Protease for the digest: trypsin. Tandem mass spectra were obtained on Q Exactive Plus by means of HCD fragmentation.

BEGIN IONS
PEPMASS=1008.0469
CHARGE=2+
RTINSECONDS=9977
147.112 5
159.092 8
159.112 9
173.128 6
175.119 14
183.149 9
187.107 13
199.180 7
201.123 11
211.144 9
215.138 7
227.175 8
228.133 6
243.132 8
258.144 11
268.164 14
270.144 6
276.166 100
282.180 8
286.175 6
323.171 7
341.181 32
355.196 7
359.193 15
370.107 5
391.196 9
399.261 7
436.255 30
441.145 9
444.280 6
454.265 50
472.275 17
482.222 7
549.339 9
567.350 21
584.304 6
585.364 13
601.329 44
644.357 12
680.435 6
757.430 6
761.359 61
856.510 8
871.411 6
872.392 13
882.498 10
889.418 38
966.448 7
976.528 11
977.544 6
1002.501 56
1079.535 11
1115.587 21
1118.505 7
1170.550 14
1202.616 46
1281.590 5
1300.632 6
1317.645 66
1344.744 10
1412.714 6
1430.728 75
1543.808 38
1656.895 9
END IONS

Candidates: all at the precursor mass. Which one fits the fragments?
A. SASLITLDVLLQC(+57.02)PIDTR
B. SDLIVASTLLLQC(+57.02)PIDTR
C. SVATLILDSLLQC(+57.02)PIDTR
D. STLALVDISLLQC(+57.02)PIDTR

Final answer: C, SVATLILDSLLQC(+57.02)PIDTR.

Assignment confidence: confident
Peaks accounted for: 159.11 a2 | 173.13 internal SL-CO | 175.12 y1 | 183.15 internal PI-CO | 187.11 b2 | 199.18 internal LI-CO | 201.12 internal SL | 211.14 internal PI | 215.14 internal TL | 227.18 internal LI | 258.14 b3 | 268.16 internal ATL-H2O | 276.17 y2 | 286.18 internal ATL | 341.18 b4-H2O | 359.19 b4 | 391.20 y3 | 399.26 internal ATLI | 444.28 a5 | 454.27 b5-H2O | 472.28 b5 | 567.35 b6-H2O | 584.30 y5-NH3 | 585.36 b6 | 601.33 y5 | 680.44 b7-H2O | 761.36 y6 | 871.41 y7-H2O | 872.39 y7-NH3 | 882.50 b9-H2O | 889.42 y7 | 1002.50 y8 | 1115.59 y9 | 1202.62 y10 | 1317.65 y11 | 1412.71 y12-H2O | 1430.73 y12 | 1543.81 y13 | 1656.90 y14